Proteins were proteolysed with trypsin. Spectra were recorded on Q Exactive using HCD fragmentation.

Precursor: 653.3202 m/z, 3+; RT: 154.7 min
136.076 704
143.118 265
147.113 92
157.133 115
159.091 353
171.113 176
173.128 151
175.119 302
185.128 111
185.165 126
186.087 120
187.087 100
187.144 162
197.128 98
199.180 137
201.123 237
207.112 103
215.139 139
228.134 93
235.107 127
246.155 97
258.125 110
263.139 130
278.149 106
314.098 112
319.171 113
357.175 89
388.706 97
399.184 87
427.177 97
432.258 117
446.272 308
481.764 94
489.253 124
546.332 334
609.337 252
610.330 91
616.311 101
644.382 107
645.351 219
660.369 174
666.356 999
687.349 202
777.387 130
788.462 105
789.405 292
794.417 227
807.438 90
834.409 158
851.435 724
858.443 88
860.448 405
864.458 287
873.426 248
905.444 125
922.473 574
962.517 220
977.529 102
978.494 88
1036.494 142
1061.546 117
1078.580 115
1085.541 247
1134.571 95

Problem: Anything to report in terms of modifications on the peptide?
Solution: The answer is no.

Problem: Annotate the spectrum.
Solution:
* 175.12 = y(1) +R
* 246.16 = y(2) +A
* 446.27 = y(4) +SL
* 609.34 = y(5) +Y
* 666.36 = y(6) +G
* 794.42 = y(7) +Q
* 851.44 = y(8) +G
* 922.47 = y(9) +A
* 1085.54 = y(10) +Y
* 616.31 = b(5)
* 687.35 = b(6) +A
* 873.43 = b(7) +W
* 1036.49 = b(8) +Y
* 777.39 = y(7)-NH3
* 388.71 = y(7)-H2O++
* 834.41 = y(8)-NH3
* 905.44 = y(9)-NH3
* 157.13 = internal-LA-CO
* 173.13 = internal-SL-CO
* 185.13 = internal-LA
* 186.09 = internal-GQ
* 201.12 = internal-SL
* 207.11 = internal-YA-CO
* 235.11 = internal-YA
* 258.13 = internal-AW
* 357.18 = internal-DLQ
* 136.08 = imm(Y)
* 159.09 = imm(W)

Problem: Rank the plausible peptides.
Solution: MKDLQAWYAGQGYSLAR
Certainty: good, 90%

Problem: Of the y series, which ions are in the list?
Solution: y1, y2, y4, y5, y6, y7, y8, y9 and y10.